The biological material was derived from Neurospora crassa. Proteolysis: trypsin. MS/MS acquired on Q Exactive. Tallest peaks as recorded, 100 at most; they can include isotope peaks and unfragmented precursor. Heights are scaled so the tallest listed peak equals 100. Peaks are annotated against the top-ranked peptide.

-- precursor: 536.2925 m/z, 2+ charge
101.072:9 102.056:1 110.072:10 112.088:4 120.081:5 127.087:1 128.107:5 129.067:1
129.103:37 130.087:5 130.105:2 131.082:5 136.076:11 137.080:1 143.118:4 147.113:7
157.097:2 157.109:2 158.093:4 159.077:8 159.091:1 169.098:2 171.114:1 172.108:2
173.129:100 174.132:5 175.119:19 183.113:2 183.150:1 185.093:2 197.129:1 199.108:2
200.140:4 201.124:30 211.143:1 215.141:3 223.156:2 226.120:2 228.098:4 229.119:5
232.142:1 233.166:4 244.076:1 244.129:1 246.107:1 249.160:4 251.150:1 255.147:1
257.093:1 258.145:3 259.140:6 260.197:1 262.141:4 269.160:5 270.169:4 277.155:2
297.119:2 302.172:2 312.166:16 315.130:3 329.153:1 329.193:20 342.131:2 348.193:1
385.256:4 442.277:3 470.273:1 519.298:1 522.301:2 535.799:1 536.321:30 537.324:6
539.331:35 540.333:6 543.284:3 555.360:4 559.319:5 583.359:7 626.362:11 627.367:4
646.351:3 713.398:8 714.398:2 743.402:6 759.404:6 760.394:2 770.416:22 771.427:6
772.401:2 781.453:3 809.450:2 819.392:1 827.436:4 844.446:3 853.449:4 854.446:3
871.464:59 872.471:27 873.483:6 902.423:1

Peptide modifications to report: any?
Negative.

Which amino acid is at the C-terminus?
That is arginine (R).

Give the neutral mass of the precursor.
1070.570 Da, from (m/z − 1.00728) × 2.

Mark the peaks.
y1 +R (175.119); y2 +G (232.142); y3 +P (329.193); y4 +L (442.277); y5 +P (539.331); y5(2+) (270.169); y6 +S (626.362); y7 +S (713.398); y8 +G (770.416); y9 +T (871.464); b2 +TV (201.124); b3 +T (302.172); b8 (743.402); y1-H2O (157.109); y1-NH3 (158.093); y3-NH3 (312.166); y5-NH3 (522.301); y7-H2O(2+) (348.193); y9-H2O (853.449); b2-H2O (183.113); a2 (173.129); int. TG-CO (131.082); int. SP-CO (157.097); int. TG (159.077); int. PL-CO (183.150); int. SP (185.093); int. PL (211.143); int. TGS-H2O (228.098); int. TGS (246.107); int. VTG (258.145); R-NH3 immonium (112.088); a2 13C (174.132); y5 13C (540.333); y6 13C (627.367); y7 13C (714.398); y9-H2O 13C (854.446); y9 13C (872.471)

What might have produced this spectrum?
TVTGSSPLPGR
Estimated confidence: 99%